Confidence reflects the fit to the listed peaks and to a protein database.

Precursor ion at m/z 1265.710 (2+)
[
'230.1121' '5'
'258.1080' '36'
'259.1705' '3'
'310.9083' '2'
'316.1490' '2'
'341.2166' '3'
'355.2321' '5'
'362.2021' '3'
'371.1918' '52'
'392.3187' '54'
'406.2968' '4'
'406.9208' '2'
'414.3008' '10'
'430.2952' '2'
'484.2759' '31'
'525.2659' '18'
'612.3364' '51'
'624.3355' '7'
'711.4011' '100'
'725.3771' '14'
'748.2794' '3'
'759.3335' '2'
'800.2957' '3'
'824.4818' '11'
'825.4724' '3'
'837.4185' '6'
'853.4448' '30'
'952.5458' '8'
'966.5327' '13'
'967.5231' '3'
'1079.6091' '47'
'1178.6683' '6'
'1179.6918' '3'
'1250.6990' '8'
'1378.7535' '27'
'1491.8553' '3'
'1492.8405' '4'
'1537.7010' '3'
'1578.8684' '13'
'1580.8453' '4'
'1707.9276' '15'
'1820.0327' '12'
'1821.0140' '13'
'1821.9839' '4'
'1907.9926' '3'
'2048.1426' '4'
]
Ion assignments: 230.1121 = a2+ | 258.1080 = b2+ | 341.2166 = int. LQV | 355.2321 = int. LLQ | 362.2021 = y3+ | 371.1918 = b3+ | 484.2759 = b4+ | 525.2659 = y4+ | 612.3364 = b5+ | 624.3355 = y5+ | 711.4011 = b6+ | 725.3771 = y6+ | 824.4818 = b7+ | 853.4448 = y7+ | 952.5458 = b8+ | 966.5327 = y8+ | 1079.6091 = y9+ | 1178.6683 = y10+ | 1378.7535 = y12+ | 1491.8553 = y13+ | 1578.8684 = y14+ | 1820.0327 = y16+
Plausible peptides:
#1 [Carbamidomethyl]-AELLQVLQSLEAVLIQTVYNTK | favoured
Measured neutral mass: 2529.405 Da

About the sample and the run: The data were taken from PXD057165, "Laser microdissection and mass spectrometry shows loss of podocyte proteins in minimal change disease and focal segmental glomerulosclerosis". The sample under study is from Homo sapiens. Observational proteomic study comparing podocyte proteins in laser-microdissected glomeruli from kidney biopsies of adults with minimal change disease and primary focal segmental glomerulosclerosis against membranous nephropathy (proteinuric control) and time-zero kidney transplant biopsies (nonproteinuric control). Each case was processed and analysed separately by label-free LC-MS/MS. Conditions of this sample: material: kidney glomeruli (laser-microdissected, FFPE biopsy); clinical group: control (time zero kidney transplant). The digesting enzyme was trypsin. Acquisition instrument: Q Exactive.